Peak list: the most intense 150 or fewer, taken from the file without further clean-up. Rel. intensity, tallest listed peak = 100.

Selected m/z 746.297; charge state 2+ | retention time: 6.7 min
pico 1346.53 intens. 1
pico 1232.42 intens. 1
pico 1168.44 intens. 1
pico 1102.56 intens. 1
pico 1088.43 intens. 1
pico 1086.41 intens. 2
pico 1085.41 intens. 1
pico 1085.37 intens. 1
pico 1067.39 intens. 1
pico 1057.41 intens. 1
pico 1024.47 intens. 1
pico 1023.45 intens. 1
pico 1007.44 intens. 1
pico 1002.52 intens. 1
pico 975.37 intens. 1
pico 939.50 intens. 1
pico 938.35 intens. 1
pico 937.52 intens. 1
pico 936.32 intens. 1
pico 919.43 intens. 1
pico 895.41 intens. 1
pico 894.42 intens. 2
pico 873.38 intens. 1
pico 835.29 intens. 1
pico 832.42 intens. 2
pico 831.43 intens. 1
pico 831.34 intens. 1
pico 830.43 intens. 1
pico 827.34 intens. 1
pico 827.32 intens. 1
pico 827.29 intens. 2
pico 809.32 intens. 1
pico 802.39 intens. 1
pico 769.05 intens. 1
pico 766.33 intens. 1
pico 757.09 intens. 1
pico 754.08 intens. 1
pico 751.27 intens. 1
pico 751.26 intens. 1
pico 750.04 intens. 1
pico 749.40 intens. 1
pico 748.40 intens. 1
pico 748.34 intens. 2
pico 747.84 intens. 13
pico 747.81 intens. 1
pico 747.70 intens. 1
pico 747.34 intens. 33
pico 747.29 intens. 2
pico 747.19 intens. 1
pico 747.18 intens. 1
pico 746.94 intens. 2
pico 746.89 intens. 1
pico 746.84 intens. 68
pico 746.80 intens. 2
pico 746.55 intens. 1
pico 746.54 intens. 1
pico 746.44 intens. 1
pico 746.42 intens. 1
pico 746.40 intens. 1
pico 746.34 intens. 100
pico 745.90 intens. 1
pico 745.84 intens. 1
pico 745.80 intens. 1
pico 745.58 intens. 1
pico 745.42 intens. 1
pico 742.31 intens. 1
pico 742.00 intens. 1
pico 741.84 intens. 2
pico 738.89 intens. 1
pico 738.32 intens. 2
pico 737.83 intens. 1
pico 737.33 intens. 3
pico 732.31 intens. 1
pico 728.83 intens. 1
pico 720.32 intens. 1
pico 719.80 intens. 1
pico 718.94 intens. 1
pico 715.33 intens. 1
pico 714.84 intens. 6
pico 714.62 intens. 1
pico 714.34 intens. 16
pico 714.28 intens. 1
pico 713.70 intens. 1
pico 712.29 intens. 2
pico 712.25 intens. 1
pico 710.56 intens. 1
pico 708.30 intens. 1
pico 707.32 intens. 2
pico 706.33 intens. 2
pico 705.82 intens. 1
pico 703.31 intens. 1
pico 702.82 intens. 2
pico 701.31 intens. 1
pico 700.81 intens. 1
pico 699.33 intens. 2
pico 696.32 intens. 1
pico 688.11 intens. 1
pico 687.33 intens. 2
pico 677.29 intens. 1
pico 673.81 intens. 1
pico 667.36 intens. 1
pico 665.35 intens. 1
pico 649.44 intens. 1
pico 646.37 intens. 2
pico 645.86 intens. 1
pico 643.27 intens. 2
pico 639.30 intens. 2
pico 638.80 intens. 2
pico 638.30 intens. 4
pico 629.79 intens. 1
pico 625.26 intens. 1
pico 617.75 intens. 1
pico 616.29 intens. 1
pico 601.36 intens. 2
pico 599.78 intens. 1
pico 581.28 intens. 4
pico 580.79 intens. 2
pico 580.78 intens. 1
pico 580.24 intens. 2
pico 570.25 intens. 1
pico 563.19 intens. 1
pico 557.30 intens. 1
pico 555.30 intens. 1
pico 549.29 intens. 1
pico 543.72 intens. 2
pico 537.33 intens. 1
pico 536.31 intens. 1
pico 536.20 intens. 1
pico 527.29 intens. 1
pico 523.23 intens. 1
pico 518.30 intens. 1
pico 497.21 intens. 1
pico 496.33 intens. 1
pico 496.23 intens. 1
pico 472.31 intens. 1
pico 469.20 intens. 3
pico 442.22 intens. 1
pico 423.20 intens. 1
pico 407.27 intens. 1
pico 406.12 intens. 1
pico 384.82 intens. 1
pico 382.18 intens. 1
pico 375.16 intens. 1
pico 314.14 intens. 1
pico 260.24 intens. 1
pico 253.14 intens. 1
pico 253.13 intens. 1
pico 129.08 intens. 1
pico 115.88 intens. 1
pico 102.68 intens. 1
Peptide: SEDHENDEEM(ox)IK (prob. 99%)
Chemical formula: C58H90N16O28S
Monoisotopic mass: 1490.5831 Da
Share of listed intensity explained: 9%
Bond coverage: 10 of 11
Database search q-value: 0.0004
Protein match: Intermembrane lipid transfer protein VPS13 (VPS13, Q07878)
Taxon: Saccharomyces cerevisiae
Residues the ladder does not order: I11-K12
Ion assignments: 260.24: y2, 536.20: y4, 665.35: y5, 894.42: y7, 1023.45: y8, 580.79: y9(2+), 638.30: y10(2+), 702.82: y11(2+), 469.20: b4, 712.29: b6, 827.29: b7, 1085.41: b9, 1232.42: b10, 518.30: y4-18, 314.14: b3-18, 580.24: b5-18, 809.32: b7-18, 1067.39: b9-18, 570.25: a5, 737.33: prec-18(2+), 895.41: y7 M+1, 1024.47: y8 M+1

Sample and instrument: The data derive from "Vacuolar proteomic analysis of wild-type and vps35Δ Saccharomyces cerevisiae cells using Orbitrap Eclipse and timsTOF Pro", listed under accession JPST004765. Derived from Saccharomyces cerevisiae. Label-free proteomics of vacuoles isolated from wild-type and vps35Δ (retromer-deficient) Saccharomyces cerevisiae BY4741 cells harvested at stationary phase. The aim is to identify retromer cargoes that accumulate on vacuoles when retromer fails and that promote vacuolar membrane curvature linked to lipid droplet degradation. Sample details: strain: BY4741; material: isolated vacuoles; genotype: vps35 deletion; time: stationary phase. The proteins were cleaved with trypsin. Fragment tolerance: 0.5 m/z.